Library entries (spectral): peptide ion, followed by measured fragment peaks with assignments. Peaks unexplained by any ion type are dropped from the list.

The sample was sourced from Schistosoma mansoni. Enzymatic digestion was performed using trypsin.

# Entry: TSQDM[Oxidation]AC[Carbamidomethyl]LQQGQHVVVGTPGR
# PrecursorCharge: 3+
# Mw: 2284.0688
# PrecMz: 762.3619
"mass","RA","ion"
"161.092","10","a2+"
"171.077","4","b2-H2O+"
"175.119","13","y1+"
"189.087","4","b2+"
"216.098","4","int SQ"
"232.075","4","int AC[Carbamidomethyl]"
"237.135","3","int HV"
"242.150","2","int LQ"
"244.093","10","int QD"
"246.127","4","int C[Carbamidomethyl]L-CO"
"257.124","4","int QQ"
"263.070","3","int DM[Oxidation]"
"274.122","3","int C[Carbamidomethyl]L"
"299.135","3","b3-H2O+"
"312.167","9","y3-NH3+"
"323.147","2","int GQH"
"329.193","31","y3+"
"331.125","5","int SQD"
"334.107","2","int DM[Oxidation]A"
"345.158","2","int AC[Carbamidomethyl]L"
"402.182","2","int C[Carbamidomethyl]LQ"
"414.163","5","b4-H2O+"
"430.240","4","y4+"
"432.173","5","b4+"
"451.204","2","int QGQH"
"462.166","3","int QDM[Oxidation]A"
"469.253","3","y5-H2O+"
"487.262","56","y5+"
"561.199","2","b5-H2O+"
"586.331","58","y6+"
"617.837","2","y12++"
"685.399","100","y7+"
"738.411","3","y14++"
"784.468","48","y8+"
"921.528","42","y9+"
"1049.588","8","y10+"
"1106.609","35","y11+"
"1234.664","27","y12+"
"1362.716","13","y13+"
Estimated confidence: 99%

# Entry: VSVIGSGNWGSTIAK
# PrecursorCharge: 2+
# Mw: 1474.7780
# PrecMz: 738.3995
"mass","RA","ion"
"129.102","58","y1-H2O+"
"130.086","55","y1-NH3+"
"143.117","9","int IG-CO"
"147.113","46","y1+"
"159.112","21","a2+"
"169.097","20","b2-H2O+"
"171.113","16","int IG"
"187.108","53","b2+"
"197.128","12","int TI-H2O"
"201.123","25","y2-NH3+"
"215.139","10","int TI"
"218.150","20","y2+"
"268.165","100","b3-H2O+"
"286.175","20","b3+"
"300.191","4","int SVI"
"331.233","7","y3+"
"357.213","4","int SVIG"
"432.281","12","y4+"
"519.315","10","y5+"
"576.336","35","y6+"
"762.415","19","y7+"
"876.465","5","y8+"
"933.476","18","y9+"
"1020.513","17","y10+"
"1059.517","10","y11-H2O+"
"1077.532","84","y11+"
"1190.618","24","y12+"
Estimated confidence: 99%